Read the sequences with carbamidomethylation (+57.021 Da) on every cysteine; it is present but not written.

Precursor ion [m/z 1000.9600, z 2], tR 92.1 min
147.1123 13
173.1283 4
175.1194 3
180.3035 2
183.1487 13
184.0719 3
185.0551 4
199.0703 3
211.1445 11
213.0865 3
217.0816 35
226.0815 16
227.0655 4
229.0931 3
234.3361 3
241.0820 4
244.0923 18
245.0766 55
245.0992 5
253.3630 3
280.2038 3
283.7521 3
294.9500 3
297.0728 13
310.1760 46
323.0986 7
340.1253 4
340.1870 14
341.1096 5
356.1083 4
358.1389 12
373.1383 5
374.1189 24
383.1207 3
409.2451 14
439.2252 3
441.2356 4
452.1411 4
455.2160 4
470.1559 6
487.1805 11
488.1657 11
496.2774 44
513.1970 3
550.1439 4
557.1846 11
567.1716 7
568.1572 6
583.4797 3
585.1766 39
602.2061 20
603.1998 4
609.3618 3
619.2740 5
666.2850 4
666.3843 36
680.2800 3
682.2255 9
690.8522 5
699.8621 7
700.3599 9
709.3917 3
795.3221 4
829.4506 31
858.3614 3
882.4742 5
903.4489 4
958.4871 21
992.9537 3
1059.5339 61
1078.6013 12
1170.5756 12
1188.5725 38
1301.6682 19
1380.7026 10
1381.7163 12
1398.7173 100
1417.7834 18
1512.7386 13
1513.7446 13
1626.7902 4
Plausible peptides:
* DEENNPLETEYGLSVYK via the M+1 peak [probable]
Molecular formula: C87H130N20O34
Calculated mass: 1998.9058 Da
Explained intensity: 82%
Backbone bonds with an ion: 15 of 16
Protein: DNA replication licensing factor MCM3 (MCM3, P25205)
Residues: 178-194
Species: Homo sapiens
Residues the ladder does not order: D1-E2
Ion assignments: 147.1123 y1+, 183.1487 int(PL-CO), 211.1445 int(PL), 217.0816 a2+, 226.0815 int(EN-H2O), 227.0655 b2-H2O+, 229.0931 int(NN), 244.0923 int(EN), 245.0766 b2+, 310.1760 y2+, 340.1253 int(ENN-H2O), 340.1870 int(PLE), 356.1083 b3-H2O+, 358.1389 int(ENN), 373.1383 int(EEN), 374.1189 b3+, 409.2451 y3+, 441.2356 int(PLET), 470.1559 b4-H2O+, 487.1805 int(EENN), 488.1657 b4+, 496.2774 y4+, 585.1766 b5-NH3+, 602.2061 b5+, 609.3618 y5+, 666.3843 y6+, 682.2255 b6-NH3+, 690.8522 y12-H2O++, 699.8621 y12++, 700.3599 y12++ M+1, 795.3221 b7-NH3+, 829.4506 y7+, 958.4871 y8+, 1059.5339 y9+, 1170.5756 y10-H2O+, 1188.5725 y10+, 1301.6682 y11+, 1380.7026 y12-H2O+, 1381.7163 y12-H2O+ M+1, 1398.7173 y12+, 1512.7386 y13+, 1513.7446 y13+ M+1, 1626.7902 y14+

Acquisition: organism=Homo sapiens. Sample details: material: erythroid cells differentiated from umbilical cord blood; fraction: SCX fraction 2; method: label-free, Q Exactive. The digest was prepared with trypsin. How were the ions fragmented? By HCD.